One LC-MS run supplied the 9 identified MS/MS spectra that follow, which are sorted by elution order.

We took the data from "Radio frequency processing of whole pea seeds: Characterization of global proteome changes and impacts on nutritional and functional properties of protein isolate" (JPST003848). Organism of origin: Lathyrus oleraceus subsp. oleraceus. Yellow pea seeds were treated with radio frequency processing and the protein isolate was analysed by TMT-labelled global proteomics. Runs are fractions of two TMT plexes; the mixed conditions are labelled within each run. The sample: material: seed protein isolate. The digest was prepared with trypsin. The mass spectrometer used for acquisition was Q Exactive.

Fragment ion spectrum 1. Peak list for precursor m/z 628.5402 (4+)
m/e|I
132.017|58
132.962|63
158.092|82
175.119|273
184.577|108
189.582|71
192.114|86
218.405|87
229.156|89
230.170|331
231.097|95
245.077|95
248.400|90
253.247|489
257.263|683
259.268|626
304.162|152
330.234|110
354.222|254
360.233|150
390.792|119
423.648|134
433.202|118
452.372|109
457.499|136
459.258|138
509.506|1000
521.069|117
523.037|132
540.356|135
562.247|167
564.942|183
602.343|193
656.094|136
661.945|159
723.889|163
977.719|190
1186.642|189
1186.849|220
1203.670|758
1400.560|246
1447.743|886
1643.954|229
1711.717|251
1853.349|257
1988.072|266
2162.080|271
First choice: [+229.1629]-RSEK[+229.1629]EDEDEDEEEEER
Match confidence: 0.90
Matched intensity: 29%
Observed mass: 2510.132 Da
Assignments:
- y1-NH3, 158.09
- y1, 175.12
- whole tag, 230.17
- y2, 304.16
- y3, 433.20
- y4, 562.25
- b3, 602.34
- b6-NH3, 1186.64
- b6, 1203.67
- b8, 1447.74

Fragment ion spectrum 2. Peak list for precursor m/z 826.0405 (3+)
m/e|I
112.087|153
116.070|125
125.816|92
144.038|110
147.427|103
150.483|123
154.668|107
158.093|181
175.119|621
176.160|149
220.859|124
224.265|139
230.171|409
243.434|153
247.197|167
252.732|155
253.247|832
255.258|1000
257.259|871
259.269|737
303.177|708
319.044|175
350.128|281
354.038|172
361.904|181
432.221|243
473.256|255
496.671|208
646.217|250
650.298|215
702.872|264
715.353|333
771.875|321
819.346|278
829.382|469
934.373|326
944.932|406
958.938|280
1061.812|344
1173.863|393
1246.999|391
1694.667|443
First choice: [+229.1629]-NENQQGLREEDDEEEEQR
Match confidence: 0.90
Matched intensity: 32%
Observed mass: 2475.100 Da
Assignments:
- imm(R-NH3), 112.09
- y1-NH3, 158.09
- y1, 175.12
- whole tag, 230.17
- y2, 303.18
- y3, 432.22
- b2, 473.26
- b4, 715.35
- b11(2+), 771.88
- y6, 819.35
- b12(2+), 829.38
- y7, 934.37

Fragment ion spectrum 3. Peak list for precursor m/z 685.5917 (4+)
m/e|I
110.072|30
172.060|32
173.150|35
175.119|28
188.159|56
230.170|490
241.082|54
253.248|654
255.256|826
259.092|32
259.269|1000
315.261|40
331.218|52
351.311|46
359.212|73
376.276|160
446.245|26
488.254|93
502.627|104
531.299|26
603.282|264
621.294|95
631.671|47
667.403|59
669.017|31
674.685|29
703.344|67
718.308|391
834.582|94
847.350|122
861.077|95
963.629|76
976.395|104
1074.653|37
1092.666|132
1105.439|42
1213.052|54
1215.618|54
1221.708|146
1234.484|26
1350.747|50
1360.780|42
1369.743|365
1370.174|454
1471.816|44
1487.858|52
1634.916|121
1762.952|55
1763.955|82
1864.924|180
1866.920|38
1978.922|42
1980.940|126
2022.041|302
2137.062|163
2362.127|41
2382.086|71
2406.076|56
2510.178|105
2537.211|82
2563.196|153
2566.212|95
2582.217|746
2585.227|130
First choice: [+229.1629]-EEDDEEEEQREEETK[+229.1629]K[+229.1629]
Match confidence: 0.99
Matched intensity: 39%
Observed mass: 2738.338 Da
Assignments:
- whole tag, 230.17
- a1, 331.22
- b1, 359.21
- y1, 376.28
- b2, 488.25
- y8(3+), 502.63
- b3, 603.28
- y11(3+), 631.67
- y12(3+), 674.69
- b4, 718.31
- y3, 834.58
- b5, 847.35
- y4, 963.63
- b6, 976.40
- y5-H2O, 1074.65
- y5, 1092.67
- b7, 1105.44
- y6, 1221.71
- b8, 1234.48
- y7-NH3, 1360.78
- prec(2+), 1370.17
- y8-H2O, 1487.86
- y9, 1634.92
- y10, 1763.96
- y12, 2022.04
- y13, 2137.06

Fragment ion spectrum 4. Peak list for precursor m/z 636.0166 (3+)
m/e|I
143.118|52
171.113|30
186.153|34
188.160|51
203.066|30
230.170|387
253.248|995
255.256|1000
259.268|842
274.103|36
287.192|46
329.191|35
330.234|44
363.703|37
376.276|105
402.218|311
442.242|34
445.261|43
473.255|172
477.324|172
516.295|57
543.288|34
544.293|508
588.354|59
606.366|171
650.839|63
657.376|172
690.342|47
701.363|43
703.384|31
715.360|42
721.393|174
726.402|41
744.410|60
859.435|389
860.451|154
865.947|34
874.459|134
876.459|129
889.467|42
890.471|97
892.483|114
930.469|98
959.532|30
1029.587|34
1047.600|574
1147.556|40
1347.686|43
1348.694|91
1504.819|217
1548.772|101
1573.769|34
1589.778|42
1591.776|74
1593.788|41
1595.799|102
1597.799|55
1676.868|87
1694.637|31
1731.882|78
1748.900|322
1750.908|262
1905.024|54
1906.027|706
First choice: [+229.1629]-GDAALSDAVRDETK[+229.1629]
Match confidence: 0.99
Matched intensity: 47%
Observed mass: 1905.028 Da
Assignments:
- whole tag, 230.17
- internal SDA, 274.10
- b1, 287.19
- y1, 376.28
- b2, 402.22
- internal DAVR, 442.24
- a3, 445.26
- b3, 473.26
- y2, 477.32
- a4, 516.30
- b4, 544.29
- y3-H2O, 588.35
- y3, 606.37
- b11(2+), 650.84
- b5, 657.38
- y4-H2O, 703.38
- b12(2+), 715.36
- y4, 721.39
- b6-H2O, 726.40
- b6, 744.41
- b7, 859.44
- b8, 930.47
- y6-NH3, 959.53
- y7-H2O, 1029.59
- y7, 1047.60
- y12, 1504.82
- prec, 1906.03

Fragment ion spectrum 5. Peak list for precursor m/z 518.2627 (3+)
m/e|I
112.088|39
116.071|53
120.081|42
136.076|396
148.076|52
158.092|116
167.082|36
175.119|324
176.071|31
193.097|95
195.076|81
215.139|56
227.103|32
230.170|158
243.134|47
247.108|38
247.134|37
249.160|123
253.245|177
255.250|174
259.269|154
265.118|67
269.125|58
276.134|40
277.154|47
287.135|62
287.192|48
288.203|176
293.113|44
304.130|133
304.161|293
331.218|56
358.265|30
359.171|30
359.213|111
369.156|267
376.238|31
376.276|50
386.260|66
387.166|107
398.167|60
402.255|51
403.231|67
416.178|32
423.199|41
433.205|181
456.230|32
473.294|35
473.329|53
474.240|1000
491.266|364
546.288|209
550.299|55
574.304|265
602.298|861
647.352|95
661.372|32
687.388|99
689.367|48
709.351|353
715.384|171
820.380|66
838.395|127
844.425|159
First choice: [+229.1629]-EDQLEYLEER
Match confidence: 0.99
Matched intensity: 65%
Observed mass: 1551.766 Da
Assignments:
- imm(R-NH3), 112.09
- imm(Y), 136.08
- y1-NH3, 158.09
- y1, 175.12
- internal LE-CO, 215.14
- whole tag, 230.17
- internal LE, 243.13
- internal YL-CO, 249.16
- internal EY-CO, 265.12
- internal YL, 277.15
- y2-NH3, 287.14
- internal EY, 293.11
- y2, 304.16
- a1, 331.22
- b1, 359.21
- y3-NH3, 416.18
- y3, 433.21
- b2-H2O, 456.23
- b2, 474.24
- y4, 546.29
- a3, 574.30
- b3, 602.30
- a4, 687.39
- y5, 709.35
- b4, 715.38
- y6-H2O, 820.38
- y6, 838.40
- b5, 844.43

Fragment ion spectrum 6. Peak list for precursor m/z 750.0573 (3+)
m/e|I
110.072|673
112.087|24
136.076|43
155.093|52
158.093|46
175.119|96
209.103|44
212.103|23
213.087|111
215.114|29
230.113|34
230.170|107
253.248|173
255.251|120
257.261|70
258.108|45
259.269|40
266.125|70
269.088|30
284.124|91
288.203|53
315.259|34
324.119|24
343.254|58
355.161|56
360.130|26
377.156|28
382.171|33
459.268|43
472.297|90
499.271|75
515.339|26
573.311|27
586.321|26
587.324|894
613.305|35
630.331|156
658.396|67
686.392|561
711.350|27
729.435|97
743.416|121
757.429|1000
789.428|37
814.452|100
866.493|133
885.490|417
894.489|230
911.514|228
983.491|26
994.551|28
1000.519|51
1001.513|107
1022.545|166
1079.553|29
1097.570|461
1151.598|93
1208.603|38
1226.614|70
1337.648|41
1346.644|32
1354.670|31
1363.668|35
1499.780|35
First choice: [+229.1629]-LEDVAHQEPDAALGNGGLGR
Match confidence: 0.99
Matched intensity: 84%
Observed mass: 2247.150 Da
Assignments:
- imm(H), 110.07
- imm(R-NH3), 112.09
- y1-NH3, 158.09
- y1, 175.12
- internal AH, 209.10
- internal PD, 213.09
- y2-NH3, 215.11
- internal QE-CO, 230.11
- whole tag, 230.17
- internal QE, 258.11
- internal HQ, 266.13
- internal PDA, 284.12
- a1, 315.26
- b1, 343.25
- internal QEP, 355.16
- y5, 459.27
- b2, 472.30
- y6, 573.31
- b3, 587.32
- y7-NH3, 613.31
- y7, 630.33
- a4, 658.40
- b4, 686.39
- a5, 729.44
- y8, 743.42
- b5, 757.43
- y9, 814.45
- a6, 866.49
- y10, 885.49
- b6, 894.49
- y11-NH3, 983.49
- a7, 994.55
- y11, 1000.52
- b7, 1022.55
- y12-H2O, 1079.55
- y12, 1097.57
- b8, 1151.60
- y13-H2O, 1208.60
- y13, 1226.61
- y14-NH3, 1337.65
- b10-NH3, 1346.64
- y14, 1354.67
- b10, 1363.67

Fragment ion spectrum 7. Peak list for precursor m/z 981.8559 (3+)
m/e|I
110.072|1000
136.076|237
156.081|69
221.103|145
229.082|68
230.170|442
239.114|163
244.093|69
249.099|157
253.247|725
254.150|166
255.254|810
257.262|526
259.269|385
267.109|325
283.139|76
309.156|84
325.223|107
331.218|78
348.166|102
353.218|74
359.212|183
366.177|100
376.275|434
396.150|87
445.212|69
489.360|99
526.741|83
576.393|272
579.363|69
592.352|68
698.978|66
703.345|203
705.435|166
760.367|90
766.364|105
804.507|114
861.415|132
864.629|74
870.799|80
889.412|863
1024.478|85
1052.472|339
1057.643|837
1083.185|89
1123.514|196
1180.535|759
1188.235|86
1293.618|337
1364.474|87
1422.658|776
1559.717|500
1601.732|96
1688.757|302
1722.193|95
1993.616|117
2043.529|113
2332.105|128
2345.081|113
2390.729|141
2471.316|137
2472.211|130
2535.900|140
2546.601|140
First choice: [+229.1629]-ENTEGEYAGLEHEVVPGVVESLK[+229.1629]
Match confidence: 0.99
Matched intensity: 65%
Observed mass: 2942.546 Da
Assignments:
- imm(H), 110.07
- imm(Y), 136.08
- whole tag, 230.17
- internal EH-CO, 239.11
- internal EH-H2O, 249.10
- internal VPG, 254.15
- internal EH, 267.11
- a1, 331.22
- internal HEV-H2O, 348.17
- y4(2+), 353.22
- b1, 359.21
- internal HEV, 366.18
- y1, 376.28
- internal EHE, 396.15
- y2, 489.36
- y3, 576.39
- b4, 703.35
- y4, 705.44
- b5, 760.37
- y5, 804.51
- a6, 861.42
- b6, 889.41
- a7, 1024.48
- b7, 1052.47
- y8, 1057.64
- b8, 1123.51
- b9, 1180.54
- b10, 1293.62
- b11, 1422.66
- b12, 1559.72
- b13, 1688.76

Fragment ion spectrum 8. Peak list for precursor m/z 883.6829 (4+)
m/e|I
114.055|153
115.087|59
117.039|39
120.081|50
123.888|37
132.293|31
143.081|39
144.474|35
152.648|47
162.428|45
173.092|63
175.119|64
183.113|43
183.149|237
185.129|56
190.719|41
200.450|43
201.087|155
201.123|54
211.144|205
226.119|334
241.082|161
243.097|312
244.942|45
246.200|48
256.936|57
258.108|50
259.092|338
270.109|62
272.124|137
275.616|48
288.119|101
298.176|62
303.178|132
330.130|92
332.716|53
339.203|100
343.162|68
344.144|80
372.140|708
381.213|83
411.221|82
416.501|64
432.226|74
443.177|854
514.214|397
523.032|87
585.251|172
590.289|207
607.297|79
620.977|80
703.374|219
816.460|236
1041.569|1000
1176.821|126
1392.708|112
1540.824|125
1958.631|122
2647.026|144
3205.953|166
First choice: [+42.0106]-AEEAAAAEALESMSIAESSTPISTTPQLLSAEQR
Match confidence: 0.90
Matched intensity: 79%
Observed mass: 3530.702 Da
Assignments:
- b1, 114.06
- internal AA-CO, 115.09
- internal AA, 143.08
- internal EA-CO, 173.09
- y1, 175.12
- internal SI-H2O, 183.11
- internal PI-CO, 183.15
- internal AL, 185.13
- internal EA, 201.09
- internal SI, 201.12
- internal PI, 211.14
- internal PQ, 226.12
- internal EE-H2O, 241.08
- b2, 243.10
- internal EQ, 258.11
- internal EE, 259.09
- internal AES-H2O, 270.11
- internal EAA, 272.12
- internal AES, 288.12
- internal PIS, 298.18
- y2, 303.18
- internal EEA, 330.13
- internal PQL, 339.20
- internal EAAA, 343.16
- a3, 344.14
- b3, 372.14
- b4, 443.18
- b5, 514.21
- b6, 585.25
- y5, 590.29
- y6, 703.37
- y7, 816.46
- y9, 1041.57
- y14, 1540.82

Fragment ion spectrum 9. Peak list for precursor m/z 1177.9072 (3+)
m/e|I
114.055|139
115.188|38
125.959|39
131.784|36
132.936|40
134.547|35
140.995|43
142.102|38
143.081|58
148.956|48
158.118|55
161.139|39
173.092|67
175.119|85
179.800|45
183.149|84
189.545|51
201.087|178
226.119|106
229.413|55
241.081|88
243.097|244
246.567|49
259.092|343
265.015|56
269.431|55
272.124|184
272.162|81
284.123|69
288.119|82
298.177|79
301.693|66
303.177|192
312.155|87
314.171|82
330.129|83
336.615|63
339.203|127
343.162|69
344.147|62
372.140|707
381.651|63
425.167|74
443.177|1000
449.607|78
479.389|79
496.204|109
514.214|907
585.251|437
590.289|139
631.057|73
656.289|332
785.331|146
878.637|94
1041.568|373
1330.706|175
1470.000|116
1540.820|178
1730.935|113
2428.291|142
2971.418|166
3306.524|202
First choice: [+42.0106]-AEEAAAAEALESMSIAESSTPISTTPQLLSAEQR
Match confidence: 0.90
Matched intensity: 76%
Observed mass: 3530.700 Da
Assignments:
- b1, 114.06
- internal AA, 143.08
- internal EA-CO, 173.09
- y1, 175.12
- internal EA, 201.09
- internal PQ, 226.12
- internal EE-H2O, 241.08
- b2, 243.10
- internal EE, 259.09
- internal EAA, 272.12
- internal SIA, 272.16
- internal AES, 288.12
- internal PIS, 298.18
- y2, 303.18
- internal EAL, 314.17
- internal EEA, 330.13
- internal PQL, 339.20
- internal EAAA, 343.16
- a3, 344.15
- b3, 372.14
- b4-H2O, 425.17
- b4, 443.18
- b5-H2O, 496.20
- b5, 514.21
- b6, 585.25
- y5, 590.29
- b7, 656.29
- b8, 785.33
- y9, 1041.57
- y12, 1330.71
- y14, 1540.82